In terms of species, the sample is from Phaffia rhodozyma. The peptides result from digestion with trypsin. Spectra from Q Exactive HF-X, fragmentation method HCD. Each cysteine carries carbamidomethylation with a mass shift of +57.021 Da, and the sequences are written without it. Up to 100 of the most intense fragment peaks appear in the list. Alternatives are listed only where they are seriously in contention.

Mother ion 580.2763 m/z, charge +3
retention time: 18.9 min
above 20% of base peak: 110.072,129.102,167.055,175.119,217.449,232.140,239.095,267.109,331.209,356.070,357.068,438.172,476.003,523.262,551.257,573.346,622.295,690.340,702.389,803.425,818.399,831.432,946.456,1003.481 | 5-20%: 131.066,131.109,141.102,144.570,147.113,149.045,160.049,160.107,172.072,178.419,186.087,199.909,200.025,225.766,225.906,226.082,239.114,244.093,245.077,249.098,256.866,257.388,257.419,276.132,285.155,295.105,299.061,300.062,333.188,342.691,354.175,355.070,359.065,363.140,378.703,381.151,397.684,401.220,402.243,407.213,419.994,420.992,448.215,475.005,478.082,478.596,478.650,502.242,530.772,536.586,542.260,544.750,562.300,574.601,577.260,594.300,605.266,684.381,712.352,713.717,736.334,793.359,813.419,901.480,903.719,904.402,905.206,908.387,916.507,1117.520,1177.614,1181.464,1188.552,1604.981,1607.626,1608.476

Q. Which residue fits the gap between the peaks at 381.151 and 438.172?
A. The gap equals 57.021 and corresponds to glycine (G), which has a residue mass of 57.021.

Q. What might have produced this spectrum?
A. HENGLANGDEEK(gg)VGR
How sure: almost certain, 99%

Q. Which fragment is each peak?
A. 110.072 -> Imm-H; 172.072 -> internal-NG; 175.119 -> y1; 186.087 -> internal-AN; 226.082 -> internal-EN-H2O; 232.140 -> y2; 239.114 -> a2; 244.093 -> internal-EN; 245.077 -> internal-DE; 249.098 -> b2-H2O; 267.109 -> b2; 276.132 -> b5^2; 285.155 -> internal-NGL; 331.209 -> y3; 342.691 -> y5-H2O^2; 363.140 -> b3-H2O; 381.151 -> b3; 407.213 -> y6-H2O^2; 438.172 -> b4; 502.242 -> y8^2; 523.262 -> a5; 551.257 -> b5; 573.346 -> y4; 574.601 -> precursor-NH3^3; 594.300 -> a6; 605.266 -> b6-NH3; 622.295 -> b6; 684.381 -> y5-H2O; 702.389 -> y5; 736.334 -> b7; 793.359 -> b8; 813.419 -> y6-H2O; 831.432 -> y6; 908.387 -> b9; 946.456 -> y7; 1003.481 -> y8; 1117.520 -> y9; 1188.552 -> y10

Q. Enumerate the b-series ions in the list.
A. b2, b3, b4, b5, b6, b7, b8 and b9.